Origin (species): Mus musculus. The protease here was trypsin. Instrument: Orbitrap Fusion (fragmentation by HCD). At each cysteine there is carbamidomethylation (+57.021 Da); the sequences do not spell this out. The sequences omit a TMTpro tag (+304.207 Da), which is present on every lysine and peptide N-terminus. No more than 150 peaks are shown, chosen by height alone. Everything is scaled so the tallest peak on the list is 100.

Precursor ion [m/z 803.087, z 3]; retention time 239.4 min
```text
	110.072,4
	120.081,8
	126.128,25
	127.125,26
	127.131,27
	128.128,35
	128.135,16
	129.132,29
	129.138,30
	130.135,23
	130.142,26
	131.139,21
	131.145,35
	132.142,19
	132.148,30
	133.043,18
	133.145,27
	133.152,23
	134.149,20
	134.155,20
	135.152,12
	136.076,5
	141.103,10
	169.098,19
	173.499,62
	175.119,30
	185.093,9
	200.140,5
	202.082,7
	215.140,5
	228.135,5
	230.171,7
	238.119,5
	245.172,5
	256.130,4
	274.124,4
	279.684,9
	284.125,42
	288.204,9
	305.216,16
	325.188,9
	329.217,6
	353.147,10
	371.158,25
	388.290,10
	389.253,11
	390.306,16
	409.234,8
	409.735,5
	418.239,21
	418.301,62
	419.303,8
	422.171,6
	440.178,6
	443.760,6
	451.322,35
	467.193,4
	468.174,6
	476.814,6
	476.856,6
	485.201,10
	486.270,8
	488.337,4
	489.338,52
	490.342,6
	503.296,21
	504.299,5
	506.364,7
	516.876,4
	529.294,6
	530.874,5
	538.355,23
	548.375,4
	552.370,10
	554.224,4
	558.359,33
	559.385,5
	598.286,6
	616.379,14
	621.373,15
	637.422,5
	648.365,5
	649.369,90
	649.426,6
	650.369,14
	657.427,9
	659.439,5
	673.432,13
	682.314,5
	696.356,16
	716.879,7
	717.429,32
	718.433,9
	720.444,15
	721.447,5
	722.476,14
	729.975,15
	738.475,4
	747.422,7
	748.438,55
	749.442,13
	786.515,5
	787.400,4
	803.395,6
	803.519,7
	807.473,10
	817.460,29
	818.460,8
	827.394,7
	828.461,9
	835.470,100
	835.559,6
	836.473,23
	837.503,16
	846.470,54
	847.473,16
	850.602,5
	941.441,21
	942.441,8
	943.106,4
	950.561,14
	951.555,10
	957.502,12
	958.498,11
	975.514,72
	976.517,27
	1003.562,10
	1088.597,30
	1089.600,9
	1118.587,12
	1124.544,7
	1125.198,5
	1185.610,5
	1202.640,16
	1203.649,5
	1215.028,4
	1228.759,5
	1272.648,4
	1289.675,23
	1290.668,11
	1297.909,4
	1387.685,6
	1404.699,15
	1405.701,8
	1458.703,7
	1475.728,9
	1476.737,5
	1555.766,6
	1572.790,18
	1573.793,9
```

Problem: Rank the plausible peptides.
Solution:
1) IACVSPADSNLEETLNTLR, 99%

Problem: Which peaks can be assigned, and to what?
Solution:
175.119: y(1)
288.204: y(2)
389.253: y(3)
503.296: y(4)
616.379: y(5)
717.429: y(6)
846.470: y(7)
975.514: y(8)
1088.597: y(9)
1202.640: y(10)
1289.675: y(11)
1404.699: y(12)
1475.728: y(13)
1572.790: y(14)
418.301: b(1)
489.338: b(2)
649.369: b(3)
748.438: b(4)
835.470: b(5)
1003.562: b(7)
1118.587: b(8)
486.270: y(4)-NH3
828.461: y(7)-H2O
957.502: y(8)-H2O
1185.610: y(10)-NH3
1272.648: y(11)-NH3
1387.685: y(12)-NH3
1458.703: y(13)-NH3
1555.766: y(14)-NH3
817.460: b(5)-H2O
390.306: a(1)
621.373: a(3)
720.444: a(4)
807.473: a(5)
141.103: int PA-CO
169.098: int PA
185.093: int SP
200.140: int NL-CO
202.082: int SN
215.140: int TL
228.135: int NL
238.119: int SPA-H2O
256.130: int SPA
284.125: int PAD
371.158: int SPAD
485.201: int PADSN
598.286: int PADSNL
133.043: Imm-C(cam)
305.216: intact tag
126.128: reporter
127.125: reporter
127.131: reporter
128.128: reporter
128.135: reporter
129.132: reporter
129.138: reporter
130.135: reporter
130.142: reporter
131.139: reporter
131.145: reporter
132.142: reporter
132.148: reporter
133.145: reporter
133.152: reporter
134.149: reporter
134.155: reporter
135.152: reporter
419.303: b(1) isotope
490.342: b(2) isotope
504.299: y(4) isotope
650.369: b(3) isotope
718.433: y(6) isotope
721.447: a(4) isotope
749.442: b(4) isotope
818.460: b(5)-H2O isotope
836.473: b(5) isotope
847.473: y(7) isotope
958.498: y(8)-H2O isotope
976.517: y(8) isotope
1089.600: y(9) isotope
1203.649: y(10) isotope
1290.668: y(11) isotope
1405.701: y(12) isotope
1476.737: y(13) isotope
1573.793: y(14) isotope